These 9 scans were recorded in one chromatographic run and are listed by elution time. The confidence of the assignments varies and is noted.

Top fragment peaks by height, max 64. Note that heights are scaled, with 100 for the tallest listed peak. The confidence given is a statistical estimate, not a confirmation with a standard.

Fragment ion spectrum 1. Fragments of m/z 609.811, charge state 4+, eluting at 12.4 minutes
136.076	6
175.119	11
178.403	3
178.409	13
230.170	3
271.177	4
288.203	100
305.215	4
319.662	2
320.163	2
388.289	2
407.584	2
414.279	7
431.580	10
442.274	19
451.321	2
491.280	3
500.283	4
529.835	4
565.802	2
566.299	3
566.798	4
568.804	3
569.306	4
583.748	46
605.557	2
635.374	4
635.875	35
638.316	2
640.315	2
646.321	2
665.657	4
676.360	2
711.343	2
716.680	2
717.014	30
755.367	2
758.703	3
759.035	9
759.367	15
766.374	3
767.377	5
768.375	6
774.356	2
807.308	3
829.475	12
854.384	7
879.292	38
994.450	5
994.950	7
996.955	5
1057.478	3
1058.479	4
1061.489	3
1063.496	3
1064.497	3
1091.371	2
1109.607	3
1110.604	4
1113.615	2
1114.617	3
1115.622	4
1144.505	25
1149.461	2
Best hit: [+304.2071]-HPSK[+304.2071]PDPSGEC[+57.0215]NPDLR and a sodium ion in place of a proton (+21.982 Da), position not fixed by the fragments
Assignment confidence: 40%
Other candidates: none found
Neutral mass: 2435.215 Da
Peak labels:
y(2)+ 288.203
y(10)++ 583.748
b(6)++ 635.875
b(14)+++ 717.014
b(1)+ 442.274
internal-PSK[+304.2071]PD 829.475
y(1)+ 175.119
a(1)+ 414.279
y(15)+++ 665.657
b(4)++ 529.835
intact tag 305.215
y(4)+ 500.283
y(2)-NH3+ 271.177
y(6)+ 774.356
p-NH3++++ 605.557
b(12)+++ 646.321
y(10)-NH3+ 1149.461

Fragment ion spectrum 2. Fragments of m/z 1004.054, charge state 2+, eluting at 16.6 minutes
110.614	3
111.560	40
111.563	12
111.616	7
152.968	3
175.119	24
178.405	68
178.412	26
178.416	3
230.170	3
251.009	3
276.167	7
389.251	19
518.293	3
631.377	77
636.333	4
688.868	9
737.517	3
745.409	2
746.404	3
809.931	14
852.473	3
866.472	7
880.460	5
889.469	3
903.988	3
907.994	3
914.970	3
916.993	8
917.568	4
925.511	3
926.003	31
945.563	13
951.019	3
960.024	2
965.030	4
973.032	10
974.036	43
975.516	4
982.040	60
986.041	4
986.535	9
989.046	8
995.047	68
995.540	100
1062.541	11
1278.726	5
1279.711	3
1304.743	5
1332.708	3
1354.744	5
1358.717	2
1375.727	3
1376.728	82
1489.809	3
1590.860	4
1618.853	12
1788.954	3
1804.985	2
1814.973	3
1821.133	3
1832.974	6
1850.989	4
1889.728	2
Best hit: [+304.2071]-K[+304.2071]GESQTDIEITR with a sodium ion in place of a proton (+21.982 Da); the site is not settled
Assignment confidence: 90%
Other candidates: none found
Protein's organism: Homo sapiens; Neutral mass: 2006.093 Da
Peak labels:
p-NH3++ 995.540
b(7)+ 1376.728
y(5)+ 631.377
p-H2O++ 995.047
y(1)+ 175.119
y(3)+ 389.251
b(9)++ 809.931
b(3)+ 945.563
b(9)+ 1618.853
y(9)+ 1062.541
b(7)++ 688.868
b(11)++ 916.993
b(10)++ 866.472
y(2)+ 276.167
b(11)+ 1832.974
a(3)+ 917.568
a(9)+ 1590.860
y(8)+ 975.516
y(4)+ 518.293
b(8)+ 1489.809
b(11)-H2O++ 907.994
b(1)+ 737.517
y(6)+ 746.404
b(11)-H2O+ 1814.973
a(11)+ 1804.985
b(7)-H2O+ 1358.717
b(8)++ 745.409

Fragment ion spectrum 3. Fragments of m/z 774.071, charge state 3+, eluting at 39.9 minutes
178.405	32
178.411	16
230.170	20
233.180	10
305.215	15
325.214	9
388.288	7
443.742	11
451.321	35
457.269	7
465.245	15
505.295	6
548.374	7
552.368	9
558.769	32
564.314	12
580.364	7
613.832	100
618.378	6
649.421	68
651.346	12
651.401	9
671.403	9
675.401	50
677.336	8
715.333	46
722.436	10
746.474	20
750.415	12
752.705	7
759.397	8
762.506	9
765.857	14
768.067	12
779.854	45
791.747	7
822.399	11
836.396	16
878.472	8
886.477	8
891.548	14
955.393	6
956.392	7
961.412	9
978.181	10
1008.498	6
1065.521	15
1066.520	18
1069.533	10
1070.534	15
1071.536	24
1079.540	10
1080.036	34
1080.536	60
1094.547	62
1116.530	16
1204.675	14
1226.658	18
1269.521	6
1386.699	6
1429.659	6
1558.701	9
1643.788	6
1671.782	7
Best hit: [+304.2071]-C[+57.0215]VSVQTDPTDEIPTK[+304.2071], carrying a sodium ion in place of a proton (+21.982 Da) at an undetermined site
Assignment confidence: 90%
Other candidates: none found
Protein's organism: Homo sapiens; Neutral mass: 2319.191 Da
Peak labels:
y(8)++ 613.832
y(3)+ 649.421
b(7)+ 1094.547
y(1)+ 451.321
y(8)+ 1226.658
intact tag 305.215
b(1)+ 465.245
y(5)+ 891.548
p-H2O+++ 768.067
b(2)+ 564.314
b(3)+ 651.346
b(4)+ 750.415
y(3)++ 325.214
y(2)+ 552.368
y(4)+ 762.506
b(11)+ 1558.701
b(5)+ 878.472
b(12)+ 1671.782
b(10)+ 1429.659
a(12)+ 1643.788

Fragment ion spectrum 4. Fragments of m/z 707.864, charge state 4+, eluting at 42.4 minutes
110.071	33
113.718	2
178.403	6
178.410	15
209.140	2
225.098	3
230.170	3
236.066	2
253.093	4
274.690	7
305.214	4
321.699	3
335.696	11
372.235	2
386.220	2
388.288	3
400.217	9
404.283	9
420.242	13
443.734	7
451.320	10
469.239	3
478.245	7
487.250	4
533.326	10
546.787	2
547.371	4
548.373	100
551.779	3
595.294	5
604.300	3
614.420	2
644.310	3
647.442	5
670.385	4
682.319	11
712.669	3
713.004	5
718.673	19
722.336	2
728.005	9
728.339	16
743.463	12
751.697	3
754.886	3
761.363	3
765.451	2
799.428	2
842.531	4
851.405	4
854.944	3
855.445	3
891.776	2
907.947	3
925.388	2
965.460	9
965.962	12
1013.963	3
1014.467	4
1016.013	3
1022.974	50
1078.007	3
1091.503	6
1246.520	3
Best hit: not identified
Neutral mass: 2827.427 Da

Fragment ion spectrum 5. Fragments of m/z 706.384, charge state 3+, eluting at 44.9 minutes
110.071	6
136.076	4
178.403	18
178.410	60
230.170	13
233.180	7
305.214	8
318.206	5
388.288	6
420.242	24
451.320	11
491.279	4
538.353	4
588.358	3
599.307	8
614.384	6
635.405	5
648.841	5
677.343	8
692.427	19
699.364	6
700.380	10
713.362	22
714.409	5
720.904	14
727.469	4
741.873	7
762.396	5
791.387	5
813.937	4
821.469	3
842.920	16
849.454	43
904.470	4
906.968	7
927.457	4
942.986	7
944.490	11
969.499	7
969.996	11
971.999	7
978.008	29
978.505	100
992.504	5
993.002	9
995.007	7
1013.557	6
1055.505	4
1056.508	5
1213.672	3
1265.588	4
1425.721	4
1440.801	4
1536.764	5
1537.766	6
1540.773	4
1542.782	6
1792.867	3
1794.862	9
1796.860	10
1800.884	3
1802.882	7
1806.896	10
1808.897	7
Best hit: [+304.2071]-DAGEGGLSLAVEGPSK[+304.2071] with a sodium ion in place of a proton (+21.982 Da) (unlocalised)
Assignment confidence: 90%
Other candidates: none found
Protein's organism: Homo sapiens; Neutral mass: 2116.130 Da
Peak labels:
y(15)++ 849.454
b(1)+ 420.242
y(4)+ 692.427
y(12)++ 720.904
y(1)+ 451.320
p-H2O+++ 700.380
intact tag 305.214
b(4)+ 677.343
y(7)+ 1013.557
y(3)+ 635.405
b(6)+ 791.387
y(3)++ 318.206
y(12)+ 1440.801
b(12)+ 1425.721
y(14)++ 813.937
b(7)+ 904.470
b(2)+ 491.279
y(2)+ 538.353
y(9)+ 1213.672

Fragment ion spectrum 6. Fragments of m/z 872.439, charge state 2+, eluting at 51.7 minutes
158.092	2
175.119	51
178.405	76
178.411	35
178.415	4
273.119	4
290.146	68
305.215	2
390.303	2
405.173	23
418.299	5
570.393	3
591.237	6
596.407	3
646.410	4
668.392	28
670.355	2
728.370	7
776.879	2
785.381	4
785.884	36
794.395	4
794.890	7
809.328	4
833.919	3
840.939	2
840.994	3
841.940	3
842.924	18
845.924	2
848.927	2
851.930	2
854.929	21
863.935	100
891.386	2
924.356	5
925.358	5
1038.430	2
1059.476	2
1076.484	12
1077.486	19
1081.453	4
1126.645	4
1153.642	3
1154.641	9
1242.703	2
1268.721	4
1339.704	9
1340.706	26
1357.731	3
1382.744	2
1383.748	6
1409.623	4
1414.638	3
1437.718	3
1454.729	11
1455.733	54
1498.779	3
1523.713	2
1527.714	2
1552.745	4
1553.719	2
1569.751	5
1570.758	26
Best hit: [+304.2071]-ILDSVGIEADDDR + a sodium ion in place of a proton (+21.982 Da) (site open)
Assignment confidence: 90%
Other candidates: none found
Protein's organism: Homo sapiens; Neutral mass: 1742.863 Da
Peak labels:
y(2)+ 290.146
y(1)+ 175.119
b(3)+ 668.392
y(3)+ 405.173
y(10)+ 1076.484
b(11)+ 1454.729
b(10)+ 1339.704
y(5)+ 591.237
b(12)+ 1569.751
b(1)+ 418.299
y(2)-NH3+ 273.119
b(8)+ 1153.642
y(1)-NH3+ 158.092
intact tag 305.215
a(1)+ 390.303

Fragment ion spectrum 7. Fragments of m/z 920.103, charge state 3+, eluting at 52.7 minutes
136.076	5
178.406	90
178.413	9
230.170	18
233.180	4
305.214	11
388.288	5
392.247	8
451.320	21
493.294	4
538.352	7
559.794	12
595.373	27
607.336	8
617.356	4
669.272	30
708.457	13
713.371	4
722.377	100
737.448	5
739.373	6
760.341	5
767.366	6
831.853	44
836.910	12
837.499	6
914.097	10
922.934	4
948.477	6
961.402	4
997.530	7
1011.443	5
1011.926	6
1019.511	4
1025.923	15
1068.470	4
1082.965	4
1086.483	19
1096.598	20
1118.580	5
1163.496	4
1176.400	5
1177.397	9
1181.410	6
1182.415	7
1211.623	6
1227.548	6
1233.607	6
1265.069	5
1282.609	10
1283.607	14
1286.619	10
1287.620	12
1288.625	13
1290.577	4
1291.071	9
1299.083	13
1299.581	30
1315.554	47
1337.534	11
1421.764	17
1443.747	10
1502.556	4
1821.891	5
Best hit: [+304.2071]-STNC[+57.0215]FGDNDPIDVC[+57.0215]EIGSK[+304.2071] with a sodium ion in place of a proton (+21.982 Da) (unlocalised)
Assignment confidence: 90%
Other candidates: none found
Protein's organism: Homo sapiens; Neutral mass: 2757.287 Da
Peak labels:
y(10)++ 722.377
b(9)+ 1315.554
y(3)+ 595.373
y(1)+ 451.320
y(7)+ 1096.598
b(7)+ 1086.483
y(4)+ 708.457
y(12)++ 836.910
intact tag 305.214
p-H2O+++ 914.097
y(10)+ 1443.747
b(1)+ 392.247
b(3)+ 607.336
y(6)+ 997.530
y(2)+ 538.352
y(5)+ 837.499
y(8)+ 1233.607
b(4)+ 767.366
a(4)+ 739.373
y(14)++ 922.934
b(2)+ 493.294
y(10)-H2O++ 713.371
b(7)-H2O+ 1068.470

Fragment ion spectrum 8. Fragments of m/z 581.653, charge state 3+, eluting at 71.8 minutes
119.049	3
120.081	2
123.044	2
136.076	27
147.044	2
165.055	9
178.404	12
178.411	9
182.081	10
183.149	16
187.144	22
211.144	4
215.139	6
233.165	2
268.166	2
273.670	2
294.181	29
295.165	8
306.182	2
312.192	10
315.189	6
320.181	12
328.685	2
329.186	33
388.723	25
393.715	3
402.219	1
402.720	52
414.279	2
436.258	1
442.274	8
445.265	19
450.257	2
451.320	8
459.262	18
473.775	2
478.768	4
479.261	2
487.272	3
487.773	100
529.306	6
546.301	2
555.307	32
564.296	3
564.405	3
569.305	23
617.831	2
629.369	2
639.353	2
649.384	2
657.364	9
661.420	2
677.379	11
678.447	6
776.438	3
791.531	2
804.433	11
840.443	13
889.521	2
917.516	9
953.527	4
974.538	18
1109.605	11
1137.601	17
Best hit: [+304.2071]-HSQFIGYPITLY
Assignment confidence: 75%
Other candidates: [+304.2071]-HSQFLGYPITLY - 20%
Neutral mass: 1741.937 Da
Peak labels under the best match:
b(6)++ 487.773
b(4)++ 402.720
b(3)++ 329.186
internal-PIT-H2O 294.181
Imm-Y 136.076
b(7)++ 569.305
internal-IT-CO 187.144
b(6)+ 974.538
b(5)++ 459.262
b(7)+ 1137.601
internal-PI-CO 183.149
b(3)-H2O++ 320.181
b(4)+ 804.433
a(7)+ 1109.605
internal-PIT 312.192
y(1)+ 182.081
b(3)+ 657.364
b(5)+ 917.516
y(2)+ 295.165
b(1)+ 442.274
internal-IT 215.139
b(2)+ 529.306
internal-PI 211.144
b(6)-H2O++ 478.768
a(4)+ 776.438
b(4)-H2O++ 393.715
b(8)++ 617.831
b(6)-NH3++ 479.261
b(3)-H2O+ 639.353
Imm-F 120.081
b(5)-H2O++ 450.257
a(5)+ 889.521
a(1)+ 414.279
a(3)+ 629.369

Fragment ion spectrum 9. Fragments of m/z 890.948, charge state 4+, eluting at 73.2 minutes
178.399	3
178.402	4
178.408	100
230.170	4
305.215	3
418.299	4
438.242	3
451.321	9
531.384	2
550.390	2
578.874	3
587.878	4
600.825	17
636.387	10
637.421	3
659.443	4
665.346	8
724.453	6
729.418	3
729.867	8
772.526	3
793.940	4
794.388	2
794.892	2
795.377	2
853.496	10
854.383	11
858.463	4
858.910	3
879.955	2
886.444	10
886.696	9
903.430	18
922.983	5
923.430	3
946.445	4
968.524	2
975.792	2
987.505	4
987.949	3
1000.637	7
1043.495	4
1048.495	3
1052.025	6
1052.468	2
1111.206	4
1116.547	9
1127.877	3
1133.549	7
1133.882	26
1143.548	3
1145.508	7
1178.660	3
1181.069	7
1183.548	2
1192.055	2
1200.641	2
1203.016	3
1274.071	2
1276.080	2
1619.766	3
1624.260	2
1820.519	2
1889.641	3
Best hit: [+304.2071]-LLQIIDRDGEEEEEEEEPLDESSVK[+304.2071] with a sodium ion in place of a proton (+21.982 Da) (unlocalised)
Assignment confidence: 90%
Other candidates: none found
Protein's organism: Homo sapiens; Neutral mass: 3559.763 Da
Peak labels:
y(8)++ 600.825
y(19)+++ 854.383
b(8)++ 636.387
p-H2O++++ 886.444
y(1)+ 451.321
p-NH3++++ 886.696
b(16)++ 1116.547
y(9)++ 665.346
y(10)++ 729.867
b(17)++ 1181.069
y(17)++ 1145.508
b(6)+ 1000.637
b(15)++ 1052.025
y(4)+ 724.453
b(13)++ 922.983
b(14)++ 987.505
b(1)+ 418.299
b(3)+ 659.443
b(11)++ 793.940
b(12)++ 858.463
b(10)++ 729.418
y(24)+++ 1048.495
b(4)+ 772.526
y(18)++ 1203.016
intact tag 305.215
y(13)++ 923.430
y(3)+ 637.421
y(12)++ 858.910
b(7)++ 578.874
y(14)++ 987.949
y(5)++ 438.242
y(11)++ isotope 794.892
b(2)+ 531.384
y(15)++ 1052.468
y(11)++ 794.388
y(8)+ 1200.641
y(2)+ 550.390

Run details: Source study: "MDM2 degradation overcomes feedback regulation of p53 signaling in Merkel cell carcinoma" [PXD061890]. The sample was obtained from Homo sapiens. Proteins were digested with trypsin. Spectra were acquired by HCD fragmentation; the instrument was Orbitrap Fusion Lumos.